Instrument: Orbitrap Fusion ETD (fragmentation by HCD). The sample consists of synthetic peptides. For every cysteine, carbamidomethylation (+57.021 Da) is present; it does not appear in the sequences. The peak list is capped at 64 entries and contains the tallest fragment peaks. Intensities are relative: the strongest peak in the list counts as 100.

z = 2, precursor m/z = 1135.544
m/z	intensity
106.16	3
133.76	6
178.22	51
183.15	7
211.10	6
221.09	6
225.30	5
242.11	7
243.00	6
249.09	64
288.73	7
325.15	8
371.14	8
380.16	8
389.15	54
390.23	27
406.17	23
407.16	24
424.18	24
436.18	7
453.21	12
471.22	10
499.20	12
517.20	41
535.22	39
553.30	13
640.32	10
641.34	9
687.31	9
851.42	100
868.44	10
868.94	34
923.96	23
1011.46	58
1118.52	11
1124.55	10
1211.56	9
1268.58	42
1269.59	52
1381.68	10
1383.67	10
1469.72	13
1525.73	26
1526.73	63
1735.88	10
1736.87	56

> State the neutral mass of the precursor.
M = (m/z − 1.00728) × 2 = 2269.073 Da.

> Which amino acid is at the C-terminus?
Lysine, symbol K.

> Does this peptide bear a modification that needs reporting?
Yes, the peptide has oxidation on M1.

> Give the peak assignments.
221.09 = a2 | 242.11 = b3-CH4SO | 249.09 = b2 | 389.15 = b4-H2O | 390.23 = y4 | 407.16 = b4 | 471.22 = b5-CH4SO | 517.20 = b5-H2O | 535.22 = b5 | 553.30 = y5 | 640.32 = y6 | 851.42 = y8 | 868.44 = y17++ | 923.96 = y18-NH3++ | 1011.46 = y9 | 1124.55 = y10 | 1211.56 = y11 | 1268.58 = y12 | 1269.59 = y12 13C | 1381.68 = y13 | 1525.73 = y15 | 1735.88 = y17

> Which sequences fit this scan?
1. M[+15.9949]TGTQPIGSLGSICPNSYGSVK	99%

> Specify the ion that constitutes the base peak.
The peak at m/z 851.42 comes from y8, that is, the last 8 residues (PNSYGSVK), charge 1+.

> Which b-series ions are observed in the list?
b2, b4 and b5.

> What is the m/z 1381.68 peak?
m/z 1381.68 represents y13, namely the last 13 residues (LGSICPNSYGSVK), charge 1+.

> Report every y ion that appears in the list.
y4, y5, y6, y8, y9, y10, y11, y12, y13, y15 and y17.